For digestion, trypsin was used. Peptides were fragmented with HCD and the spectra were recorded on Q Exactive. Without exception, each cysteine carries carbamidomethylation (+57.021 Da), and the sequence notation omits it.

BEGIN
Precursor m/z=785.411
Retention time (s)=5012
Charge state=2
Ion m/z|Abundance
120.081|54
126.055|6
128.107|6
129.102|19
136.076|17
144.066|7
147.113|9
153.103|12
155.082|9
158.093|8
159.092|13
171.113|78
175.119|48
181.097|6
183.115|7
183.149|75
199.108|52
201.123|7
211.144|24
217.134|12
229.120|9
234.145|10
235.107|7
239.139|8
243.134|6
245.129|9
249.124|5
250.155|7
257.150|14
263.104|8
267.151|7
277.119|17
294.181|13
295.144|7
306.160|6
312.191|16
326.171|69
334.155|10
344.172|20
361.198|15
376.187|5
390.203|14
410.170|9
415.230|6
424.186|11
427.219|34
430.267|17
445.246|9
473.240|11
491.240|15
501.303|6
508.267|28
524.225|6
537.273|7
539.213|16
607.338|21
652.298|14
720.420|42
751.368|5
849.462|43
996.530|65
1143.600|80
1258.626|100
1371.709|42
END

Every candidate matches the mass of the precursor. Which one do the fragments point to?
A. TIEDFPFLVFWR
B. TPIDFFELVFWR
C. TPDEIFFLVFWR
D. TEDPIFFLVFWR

Choice B, TPIDFFELVFWR.

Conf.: high, 99%
Peak annotations: y1 at 175.119, y2 at 361.198, y3 at 508.267, y4 at 607.338, y5 at 720.420, y6 at 849.462, y7 at 996.530, y8 at 1143.600, y9 at 1258.626, y10 at 1371.709, b2 at 199.108, b3 at 312.191, b4 at 427.219, y1-NH3 at 158.093, y2-NH3 at 344.172, y3-NH3 at 491.240, b2-H2O at 181.097, b3-H2O at 294.181, a2 at 171.113, internal PI-CO at 183.149, internal ID-CO at 201.123, internal PI at 211.144, internal ID at 229.120, internal DF-CO at 235.107, internal EL at 243.134, internal FE-CO at 249.124, internal DF at 263.104, internal FF-CO at 267.151, internal FE at 277.119, internal FF at 295.144, internal FW-CO at 306.160, internal PID at 326.171, internal FW at 334.155, internal IDF at 376.187, internal FEL at 390.203, internal DFF at 410.170, internal FFE at 424.186, internal PIDF at 473.240, internal FFEL at 537.273, internal DFFE at 539.213, Imm-F at 120.081, Imm-W at 159.092